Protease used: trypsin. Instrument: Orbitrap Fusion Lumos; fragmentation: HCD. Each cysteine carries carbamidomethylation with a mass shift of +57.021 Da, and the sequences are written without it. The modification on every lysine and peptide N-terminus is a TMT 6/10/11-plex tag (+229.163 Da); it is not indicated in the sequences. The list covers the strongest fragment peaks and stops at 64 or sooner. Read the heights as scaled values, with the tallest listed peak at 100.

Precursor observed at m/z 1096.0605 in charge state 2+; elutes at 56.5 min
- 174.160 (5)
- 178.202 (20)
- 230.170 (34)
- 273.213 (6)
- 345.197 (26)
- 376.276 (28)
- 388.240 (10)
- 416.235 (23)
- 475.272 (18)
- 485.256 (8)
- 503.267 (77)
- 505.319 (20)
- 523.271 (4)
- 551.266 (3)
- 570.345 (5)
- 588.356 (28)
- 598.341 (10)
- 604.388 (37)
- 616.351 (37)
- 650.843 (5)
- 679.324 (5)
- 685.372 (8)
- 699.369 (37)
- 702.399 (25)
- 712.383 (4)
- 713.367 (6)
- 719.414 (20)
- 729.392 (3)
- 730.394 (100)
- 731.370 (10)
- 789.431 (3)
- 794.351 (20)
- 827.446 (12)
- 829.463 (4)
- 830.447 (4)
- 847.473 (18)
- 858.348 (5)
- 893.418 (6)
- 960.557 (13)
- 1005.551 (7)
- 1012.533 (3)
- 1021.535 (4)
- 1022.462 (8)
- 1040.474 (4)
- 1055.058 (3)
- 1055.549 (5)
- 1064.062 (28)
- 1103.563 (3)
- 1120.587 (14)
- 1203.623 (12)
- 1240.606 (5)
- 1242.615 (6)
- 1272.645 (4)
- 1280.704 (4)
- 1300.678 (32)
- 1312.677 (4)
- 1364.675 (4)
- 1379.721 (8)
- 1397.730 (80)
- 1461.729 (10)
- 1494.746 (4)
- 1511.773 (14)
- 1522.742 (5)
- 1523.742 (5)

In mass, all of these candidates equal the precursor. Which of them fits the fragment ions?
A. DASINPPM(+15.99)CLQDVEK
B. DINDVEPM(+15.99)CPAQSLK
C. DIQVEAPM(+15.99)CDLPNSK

Answer: A, DASINPPM(+15.99)CLQDVEK.

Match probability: 99%
Assignments:
* 230.170 = whole tag
* 345.197 = b_1+
* 376.276 = y_1+
* 388.240 = a_2+
* 416.235 = b_2+
* 475.272 = a_3+
* 485.256 = b_3-H2O+
* 503.267 = b_3+
* 505.319 = y_2+
* 588.356 = a_4+
* 598.341 = b_4-H2O+
* 604.388 = y_3+
* 616.351 = b_4+
* 699.369 = y_10-CH4SO++
* 702.399 = a_5+
* 712.383 = b_5-H2O+
* 713.367 = b_5-NH3+
* 719.414 = y_4+
* 730.394 = b_5+
* 731.370 = y_10++
* 827.446 = b_6+
* 829.463 = y_5-H2O+
* 830.447 = y_5-NH3+
* 847.473 = y_5+
* 960.557 = y_6+
* 1064.062 = precursor-CH4SO++
* 1103.563 = y_7-NH3+
* 1120.587 = y_7+
* 1203.623 = y_8-CH4SO+
* 1300.678 = y_9-CH4SO+
* 1364.675 = y_9+
* 1397.730 = y_10-CH4SO+
* 1461.729 = y_10+
* 1511.773 = y_11-CH4SO+
* 1523.742 = b_12-CH4SO+